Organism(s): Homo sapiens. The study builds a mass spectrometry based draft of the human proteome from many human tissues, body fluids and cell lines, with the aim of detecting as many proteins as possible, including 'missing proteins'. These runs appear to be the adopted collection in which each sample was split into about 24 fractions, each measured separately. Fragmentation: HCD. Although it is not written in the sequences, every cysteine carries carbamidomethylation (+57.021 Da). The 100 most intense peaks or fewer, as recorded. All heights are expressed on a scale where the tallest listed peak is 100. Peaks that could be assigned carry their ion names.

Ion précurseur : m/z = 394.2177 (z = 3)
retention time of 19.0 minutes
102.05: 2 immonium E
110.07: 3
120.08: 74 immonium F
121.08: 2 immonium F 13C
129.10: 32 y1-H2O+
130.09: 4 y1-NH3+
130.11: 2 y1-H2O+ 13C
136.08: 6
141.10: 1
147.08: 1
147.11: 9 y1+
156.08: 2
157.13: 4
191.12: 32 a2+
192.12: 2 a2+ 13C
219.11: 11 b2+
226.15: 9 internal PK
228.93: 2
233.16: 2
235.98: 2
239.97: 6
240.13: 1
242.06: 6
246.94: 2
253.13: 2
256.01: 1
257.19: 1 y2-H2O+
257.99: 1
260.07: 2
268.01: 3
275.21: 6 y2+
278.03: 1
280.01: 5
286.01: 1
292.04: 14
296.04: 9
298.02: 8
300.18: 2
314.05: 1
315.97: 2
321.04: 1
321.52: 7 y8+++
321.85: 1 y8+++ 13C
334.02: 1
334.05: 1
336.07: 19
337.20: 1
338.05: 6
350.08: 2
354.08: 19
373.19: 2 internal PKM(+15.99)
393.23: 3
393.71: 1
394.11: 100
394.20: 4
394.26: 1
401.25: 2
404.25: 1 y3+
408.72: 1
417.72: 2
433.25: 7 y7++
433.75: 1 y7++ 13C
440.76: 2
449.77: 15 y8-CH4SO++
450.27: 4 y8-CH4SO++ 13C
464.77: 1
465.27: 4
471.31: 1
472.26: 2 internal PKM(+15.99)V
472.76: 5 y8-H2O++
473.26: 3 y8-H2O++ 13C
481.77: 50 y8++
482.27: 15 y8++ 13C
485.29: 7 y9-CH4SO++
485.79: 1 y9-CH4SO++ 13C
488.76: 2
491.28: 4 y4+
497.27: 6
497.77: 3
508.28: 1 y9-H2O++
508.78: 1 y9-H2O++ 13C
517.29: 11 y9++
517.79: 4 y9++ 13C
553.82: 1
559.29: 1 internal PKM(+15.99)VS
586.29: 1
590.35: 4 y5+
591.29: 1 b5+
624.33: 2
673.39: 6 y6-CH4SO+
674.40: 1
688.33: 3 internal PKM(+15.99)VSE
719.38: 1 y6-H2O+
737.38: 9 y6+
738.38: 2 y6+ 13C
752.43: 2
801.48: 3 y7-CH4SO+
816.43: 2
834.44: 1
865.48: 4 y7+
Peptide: FAPKM(+15.99)VSEKK
Chance of being right: 0.99
Runners-up: none close
PTMs: oxidation on M5
Formula: C53H89N13O15S
Error: -0.8 ppm
Backbone bonds with an ion: 9 of 9
Taxon: Homo sapiens
Observed mass: 1179.631 Da
Residues the ladder does not order: none